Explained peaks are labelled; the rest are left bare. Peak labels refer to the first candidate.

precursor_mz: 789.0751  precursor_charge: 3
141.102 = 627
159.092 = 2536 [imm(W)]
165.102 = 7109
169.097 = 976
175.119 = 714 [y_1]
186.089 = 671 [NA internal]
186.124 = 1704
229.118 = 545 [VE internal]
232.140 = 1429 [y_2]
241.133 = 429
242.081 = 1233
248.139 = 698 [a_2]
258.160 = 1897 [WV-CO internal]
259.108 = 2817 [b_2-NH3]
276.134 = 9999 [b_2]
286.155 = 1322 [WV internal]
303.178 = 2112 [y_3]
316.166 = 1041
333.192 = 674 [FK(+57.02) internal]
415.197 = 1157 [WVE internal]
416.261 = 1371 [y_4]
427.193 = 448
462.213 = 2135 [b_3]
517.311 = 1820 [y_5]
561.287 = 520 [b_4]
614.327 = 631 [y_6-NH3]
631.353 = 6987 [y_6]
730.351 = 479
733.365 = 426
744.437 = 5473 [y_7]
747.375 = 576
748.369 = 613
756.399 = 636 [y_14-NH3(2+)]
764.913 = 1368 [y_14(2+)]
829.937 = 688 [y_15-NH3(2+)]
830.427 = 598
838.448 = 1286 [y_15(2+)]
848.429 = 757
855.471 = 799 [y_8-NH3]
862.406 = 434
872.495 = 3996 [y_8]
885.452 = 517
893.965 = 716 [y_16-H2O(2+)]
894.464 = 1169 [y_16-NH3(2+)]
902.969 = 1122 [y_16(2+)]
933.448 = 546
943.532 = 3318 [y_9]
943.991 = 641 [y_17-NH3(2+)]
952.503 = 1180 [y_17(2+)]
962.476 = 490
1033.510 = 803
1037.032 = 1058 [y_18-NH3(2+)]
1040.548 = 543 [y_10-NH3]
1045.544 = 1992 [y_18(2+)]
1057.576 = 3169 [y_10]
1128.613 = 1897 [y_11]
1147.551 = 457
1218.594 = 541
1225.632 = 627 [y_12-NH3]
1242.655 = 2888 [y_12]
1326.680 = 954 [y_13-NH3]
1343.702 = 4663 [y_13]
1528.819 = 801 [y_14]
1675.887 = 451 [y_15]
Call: FQWVEFK(+57.02)TNANAQINTLAGR (probable, 90%)
Share of listed intensity explained: 80%
Bonds covered: 18 of 19
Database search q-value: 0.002
Measured neutral mass: 2364.203 Da
Order not shown by the fragments: F1-Q2

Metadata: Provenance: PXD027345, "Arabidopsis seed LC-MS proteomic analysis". Taxon: Arabidopsis thaliana. The sample: strain: Columbia-0; material: germinating seeds; genotype: wild type; extract: total protein, chloroform/methanol precipitation, tryptic digest. Proteolysis: trypsin. Note that the data were acquired on Q Exactive HF with HCD fragmentation.